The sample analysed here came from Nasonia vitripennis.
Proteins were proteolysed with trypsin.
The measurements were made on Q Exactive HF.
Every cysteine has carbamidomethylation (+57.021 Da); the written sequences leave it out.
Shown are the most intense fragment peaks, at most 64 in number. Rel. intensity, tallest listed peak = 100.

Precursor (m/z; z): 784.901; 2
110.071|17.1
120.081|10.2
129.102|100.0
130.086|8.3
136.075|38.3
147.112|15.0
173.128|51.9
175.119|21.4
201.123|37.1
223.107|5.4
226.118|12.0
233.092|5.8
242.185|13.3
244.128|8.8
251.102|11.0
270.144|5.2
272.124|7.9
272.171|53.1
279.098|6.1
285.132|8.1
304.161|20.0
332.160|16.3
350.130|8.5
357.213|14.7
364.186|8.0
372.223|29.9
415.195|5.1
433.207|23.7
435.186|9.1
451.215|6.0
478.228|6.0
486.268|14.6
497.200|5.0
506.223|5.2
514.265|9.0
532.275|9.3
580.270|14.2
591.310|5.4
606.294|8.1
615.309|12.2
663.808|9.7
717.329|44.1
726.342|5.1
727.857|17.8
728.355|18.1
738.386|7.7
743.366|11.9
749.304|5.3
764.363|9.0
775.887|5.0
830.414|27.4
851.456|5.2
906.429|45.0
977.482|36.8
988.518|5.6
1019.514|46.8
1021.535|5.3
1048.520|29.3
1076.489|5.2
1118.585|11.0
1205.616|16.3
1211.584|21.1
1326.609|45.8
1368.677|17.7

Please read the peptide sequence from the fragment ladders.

The neutral mass of the precursor (m/z 784.901, 2+) is 1567.787 Da.

The y series is read from the C-terminus and starts from water plus a proton (19.018):
y1 147.112: +128.094 = K
y3 372.223: +225.111 = a gap that may be P + Q (this step gives no order)
y4 486.268: +114.045 = N
y5 615.309: +129.041 = E
y6 743.366: +128.057 = Q
y7 906.429: +163.063 = Y
y8 1019.514: +113.085 = L/I
y9 1118.585: +99.071 = V
y10 1205.616: +87.031 = S
y11 1368.677: +163.061 = Y
From the end of the y ladder to the whole peptide (MH+): 200.12 = a gap that may be L/I + S, or T + V (this step gives no order)

b series, read from the N-terminus, beginning at a proton (1.007):
b2 201.123: +200.116 = a gap that may be L/I + S, or T + V (this step gives no order)
b3 364.186: +163.063 = Y
b4 451.215: +87.029 = S

Putting the steps together: (200.116 Da)YSVLYQEN(225.111 Da)K. This is not a full sequence. Leu and Ile weigh the same, so both are written L.

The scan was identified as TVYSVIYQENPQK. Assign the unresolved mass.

TV accounts for the 200.116 gap (calc. 200.116).
PQ accounts for the 225.111 gap (calc. 225.111).
The peptide's calculated mass is 1567.788 Da.

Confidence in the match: high
Peak annotations: y1 147.112; y3 372.223; y4 486.268; y5 615.309; y6 743.366; y7 906.429; y8 1019.514; y9 1118.585; y10 1205.616; y11 1368.677; b2 201.123; b3 364.186; b4 451.215; y1-H2O 129.102; y1-NH3 130.086; y6-NH3 726.342; b4-H2O 433.207; b5-H2O 532.275; a2 173.128; p-H2O++ 775.887; imm(Y) 136.075
Another precursor seems to contribute: IKDYAFIHFEER/2 at m/z 784.40, with y1 175.119; b2 242.185; y2 304.161; b3 357.213; y4 580.270; b5 591.310; y5 717.329; y6 830.414; y7 977.482; b8 988.518; y8 1048.520; y9 1211.584; y10 1326.609